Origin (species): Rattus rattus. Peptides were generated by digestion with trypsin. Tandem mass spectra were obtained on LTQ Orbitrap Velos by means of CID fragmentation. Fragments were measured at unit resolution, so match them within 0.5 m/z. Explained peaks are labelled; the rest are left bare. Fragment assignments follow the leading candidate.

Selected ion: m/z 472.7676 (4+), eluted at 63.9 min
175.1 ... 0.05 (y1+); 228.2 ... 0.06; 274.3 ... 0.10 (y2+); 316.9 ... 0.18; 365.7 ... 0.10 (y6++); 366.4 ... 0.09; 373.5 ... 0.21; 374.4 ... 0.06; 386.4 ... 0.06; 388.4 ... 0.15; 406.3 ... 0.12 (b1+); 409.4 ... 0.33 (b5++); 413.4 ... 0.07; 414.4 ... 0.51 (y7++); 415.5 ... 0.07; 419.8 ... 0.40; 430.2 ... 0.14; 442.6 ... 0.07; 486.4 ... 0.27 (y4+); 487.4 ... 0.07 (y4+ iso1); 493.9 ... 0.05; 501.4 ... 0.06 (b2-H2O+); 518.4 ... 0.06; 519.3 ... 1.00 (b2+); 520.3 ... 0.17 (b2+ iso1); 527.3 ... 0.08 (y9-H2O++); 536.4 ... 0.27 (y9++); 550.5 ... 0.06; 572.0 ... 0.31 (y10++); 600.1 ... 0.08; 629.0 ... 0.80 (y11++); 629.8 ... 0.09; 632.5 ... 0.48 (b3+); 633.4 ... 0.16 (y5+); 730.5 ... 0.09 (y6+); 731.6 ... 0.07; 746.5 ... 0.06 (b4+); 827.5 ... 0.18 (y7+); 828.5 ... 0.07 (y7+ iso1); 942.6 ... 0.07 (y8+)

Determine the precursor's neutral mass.
By the relation M = (m/z − 1.00728) × 4, M is 1887.041 Da.

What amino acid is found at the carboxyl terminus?
R, that is, arginine.

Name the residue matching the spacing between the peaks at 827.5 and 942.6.
A gap of 115.1 fits aspartate (D), residue mass 115.0.

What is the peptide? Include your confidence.
[iTRAQ8plex]-TLINAEDPPM[Oxidation]IVVR [high, 99%]

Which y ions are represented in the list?
y1, y2, y4, y5, y6, y7, y8, y9, y10 and y11.

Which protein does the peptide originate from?
IQ motif containing GTPase activating protein 1 (Iqgap1, A0A8I6AJK7, Rattus norvegicus), residues 976 to 989.

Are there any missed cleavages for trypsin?
Zero.

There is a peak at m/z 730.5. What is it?
m/z 730.5 is assigned as y6+, that is, the last 6 residues (PMIVVR), charge 1+.